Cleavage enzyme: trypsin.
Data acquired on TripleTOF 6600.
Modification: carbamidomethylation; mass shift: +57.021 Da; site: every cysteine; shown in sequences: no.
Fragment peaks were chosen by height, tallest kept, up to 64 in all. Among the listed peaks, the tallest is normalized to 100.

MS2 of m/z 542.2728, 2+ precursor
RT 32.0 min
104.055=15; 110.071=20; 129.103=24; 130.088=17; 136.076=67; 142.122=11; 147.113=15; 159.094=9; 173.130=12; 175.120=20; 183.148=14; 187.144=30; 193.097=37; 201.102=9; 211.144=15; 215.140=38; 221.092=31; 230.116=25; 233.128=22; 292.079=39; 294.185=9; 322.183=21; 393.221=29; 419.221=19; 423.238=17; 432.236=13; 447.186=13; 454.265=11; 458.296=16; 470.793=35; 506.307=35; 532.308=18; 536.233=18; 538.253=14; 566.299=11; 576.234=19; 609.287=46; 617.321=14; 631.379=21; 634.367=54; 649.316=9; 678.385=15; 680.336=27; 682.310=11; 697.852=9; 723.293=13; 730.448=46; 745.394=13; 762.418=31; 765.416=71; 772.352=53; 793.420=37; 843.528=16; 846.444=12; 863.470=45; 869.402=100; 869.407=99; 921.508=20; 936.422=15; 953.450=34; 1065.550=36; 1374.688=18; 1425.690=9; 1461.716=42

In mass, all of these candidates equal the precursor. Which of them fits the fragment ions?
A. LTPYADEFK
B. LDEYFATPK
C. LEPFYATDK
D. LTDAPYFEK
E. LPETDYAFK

Option A. Compare the matched b and y ions: 7 for A, 1 for B, 1 for C, 3 for D and 3 for E.

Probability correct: 99%
What each peak is: 129.103 y1-H2O; 130.088 y1-NH3; 136.076 Imm-Y; 147.113 y1; 187.144 a2; 215.140 b2; 294.185 y2; 447.186 int. PYAD; 538.253 y4; 576.234 int. PYADE; 609.287 y5; 772.352 y6; 869.402 y7